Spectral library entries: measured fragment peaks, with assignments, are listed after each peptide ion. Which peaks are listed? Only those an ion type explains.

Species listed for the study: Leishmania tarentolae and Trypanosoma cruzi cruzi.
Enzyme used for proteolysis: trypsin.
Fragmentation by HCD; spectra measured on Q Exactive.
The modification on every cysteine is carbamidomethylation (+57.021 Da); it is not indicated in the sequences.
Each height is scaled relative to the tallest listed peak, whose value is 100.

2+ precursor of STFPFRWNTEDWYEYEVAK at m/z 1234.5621
picco 171.113 int. 9 internal VA
picco 200.140 int. 15 y2-H2O
picco 201.124 int. 10 y2-NH3
picco 218.150 int. 100 y2
picco 265.117 int. 11 internal YE-CO
picco 293.113 int. 67 internal YE
picco 317.218 int. 67 y3
picco 318.145 int. 15 b3-H2O
picco 392.182 int. 11 internal YEV
picco 422.156 int. 16 internal EYE
picco 428.248 int. 9 y4-H2O
picco 446.261 int. 26 y4
picco 456.177 int. 9 internal YEY
picco 465.178 int. 7 internal DWY
picco 609.326 int. 48 y5
picco 738.365 int. 18 y6
picco 784.356 int. 9 b12^2
picco 857.377 int. 7 b13-NH3^2
picco 901.436 int. 11 y7
picco 930.405 int. 8 b14^2
picco 930.905 int. 13 b14^2+i
picco 1036.507 int. 13 b8
picco 1087.516 int. 23 y8
picco 1137.542 int. 7 b9
picco 1202.549 int. 14 y9
picco 1226.040 int. 7 parent-NH3^2
picco 1266.590 int. 18 b10
picco 1381.622 int. 89 b11
picco 1567.704 int. 31 b12
picco 1702.775 int. 14 a13
picco 1730.757 int. 22 b13
picco 1859.808 int. 47 b14
picco 2022.857 int. 12 b15
picco 2151.922 int. 39 b16
picco 2251.015 int. 12 b17
picco 2322.013 int. 8 b18
ID confidence: 99%

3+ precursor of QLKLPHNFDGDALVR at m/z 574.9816
picco 120.081 int. 77 immonium F
picco 175.119 int. 66 y1
picco 207.124 int. 17 internal PH-CO
picco 214.155 int. 50 a2
picco 224.139 int. 37 b2-H2O
picco 233.165 int. 39 b4-H2O^2
picco 235.119 int. 62 internal PH
picco 252.109 int. 13 internal HN
picco 257.161 int. 11 y2-NH3
picco 274.187 int. 11 y2
picco 349.161 int. 12 internal PHN
picco 350.218 int. 26 b6-H2O^2
picco 350.713 int. 23 b6-NH3^2
picco 387.273 int. 12 y3
picco 407.241 int. 19 b7-H2O^2
picco 407.734 int. 36 b7-NH3^2
picco 458.309 int. 81 y4
picco 465.319 int. 11 b4-H2O
picco 466.303 int. 48 b4-NH3
picco 568.978 int. 33 parent-H2O^3
picco 569.312 int. 40 parent-H2O^3+i
picco 572.281 int. 30 y10^2
picco 611.258 int. 10 internal PHNFD
picco 620.807 int. 44 y11^2
picco 630.357 int. 100 y6
picco 700.417 int. 20 b6-NH3
picco 741.399 int. 12 y13^2
picco 745.384 int. 88 y7
picco 892.451 int. 79 y8
picco 1006.496 int. 79 y9
ID confidence: 99%

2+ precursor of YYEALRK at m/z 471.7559
picco 84.082 int. 13 immonium K-NH3
picco 86.097 int. 18 immonium L/I
picco 129.103 int. 16 y1-H2O
picco 136.076 int. 100 immonium Y
picco 299.139 int. 39 a2
picco 327.134 int. 4 b2
picco 487.337 int. 11 y4
picco 616.379 int. 28 y5
picco 779.445 int. 13 y6
ID confidence: 95%

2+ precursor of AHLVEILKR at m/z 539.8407
picco 84.045 int. 27 immonium E-H2O
picco 84.081 int. 36 immonium K-NH3
picco 86.097 int. 66 immonium L/I
picco 102.055 int. 16 immonium E
picco 110.072 int. 40 immonium H
picco 112.087 int. 5 immonium R-NH3
picco 175.120 int. 36 y1
picco 181.109 int. 23 a2
picco 209.104 int. 100 b2
picco 322.188 int. 35 b3
picco 529.381 int. 7 y4
picco 658.423 int. 12 y5
picco 757.495 int. 32 y6
picco 870.574 int. 43 y7
ID confidence: 99%